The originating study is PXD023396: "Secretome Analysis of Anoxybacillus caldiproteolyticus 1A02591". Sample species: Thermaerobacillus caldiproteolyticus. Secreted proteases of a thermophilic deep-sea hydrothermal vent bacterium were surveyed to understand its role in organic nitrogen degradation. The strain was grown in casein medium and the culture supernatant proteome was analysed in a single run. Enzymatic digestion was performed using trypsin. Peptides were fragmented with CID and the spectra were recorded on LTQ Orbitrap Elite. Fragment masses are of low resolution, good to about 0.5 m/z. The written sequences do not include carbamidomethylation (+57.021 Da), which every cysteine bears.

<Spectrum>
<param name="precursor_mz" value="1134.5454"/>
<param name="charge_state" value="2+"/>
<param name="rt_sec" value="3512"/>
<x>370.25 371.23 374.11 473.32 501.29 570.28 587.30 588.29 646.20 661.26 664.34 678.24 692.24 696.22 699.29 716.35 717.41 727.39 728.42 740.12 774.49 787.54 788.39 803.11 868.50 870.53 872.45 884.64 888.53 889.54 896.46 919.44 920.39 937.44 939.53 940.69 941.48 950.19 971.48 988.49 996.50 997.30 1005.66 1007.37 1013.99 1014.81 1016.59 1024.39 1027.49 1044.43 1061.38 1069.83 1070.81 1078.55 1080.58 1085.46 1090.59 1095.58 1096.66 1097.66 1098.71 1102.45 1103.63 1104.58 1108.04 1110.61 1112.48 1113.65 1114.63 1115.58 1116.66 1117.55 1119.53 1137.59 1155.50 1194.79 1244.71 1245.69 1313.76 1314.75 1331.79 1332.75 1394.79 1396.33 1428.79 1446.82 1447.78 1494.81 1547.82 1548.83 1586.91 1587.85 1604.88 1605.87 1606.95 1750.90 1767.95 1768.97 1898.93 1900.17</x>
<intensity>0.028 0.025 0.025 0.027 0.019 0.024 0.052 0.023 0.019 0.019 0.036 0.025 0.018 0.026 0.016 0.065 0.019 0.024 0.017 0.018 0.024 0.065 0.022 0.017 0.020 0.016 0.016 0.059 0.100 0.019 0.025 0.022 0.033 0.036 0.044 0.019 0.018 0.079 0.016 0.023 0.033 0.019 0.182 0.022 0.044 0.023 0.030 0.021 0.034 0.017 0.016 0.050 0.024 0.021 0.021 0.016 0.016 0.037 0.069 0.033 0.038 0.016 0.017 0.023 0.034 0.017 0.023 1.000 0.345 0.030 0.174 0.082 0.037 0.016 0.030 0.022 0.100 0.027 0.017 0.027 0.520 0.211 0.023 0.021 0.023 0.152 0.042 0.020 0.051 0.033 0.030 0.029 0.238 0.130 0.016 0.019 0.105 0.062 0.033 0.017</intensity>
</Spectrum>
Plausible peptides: {"LQQMYGTDSMPQTAENVAKR": "99%"}
Mods: none
Elemental formula: C94H154N28O33S2
Precursor mass error: +3.9 ppm
Matched intensity: 71%
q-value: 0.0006
Protein match: acetyl-CoA C-acyltransferase (HNR31_001949, A0A7V9Z701)
Protein positions: 155-174
Neutral mass: 2267.076 Da
Order not fixed by the main ion series: L1-Q3, N16-R20
Annotated peaks: b3 = 370.25, b4 = 501.29, y5 = 587.30, y5 isotope = 588.29, b5 = 664.34, y6 = 716.35, y6 isotope = 717.41, y14++ = 774.49, y7 = 787.54, y7 isotope = 788.39, y16++ = 884.64, y8 = 888.53, y8 isotope = 889.54, b8-H2O = 919.44, b8-NH3 = 920.39, b8 = 937.44, y17++ = 950.19, a9 = 996.50, y9 = 1016.59, b9 = 1024.39, y10-H2O = 1095.58, y10-NH3 = 1096.66, y10-NH3 isotope = 1097.66, y10 = 1113.65, y10 isotope = 1114.63, b10-H2O = 1137.59, b10 = 1155.50, y11 = 1244.71, y11 isotope = 1245.69, y12-H2O = 1313.76, y12-NH3 = 1314.75, y12 = 1331.79, y12 isotope = 1332.75, y13-H2O = 1428.79, y13 = 1446.82, y13 isotope = 1447.78, y14 = 1547.82, y14 isotope = 1548.83, y15-H2O = 1586.91, y15 = 1604.88, y15 isotope = 1605.87, y16 = 1767.95, y16 isotope = 1768.97, y17 = 1898.93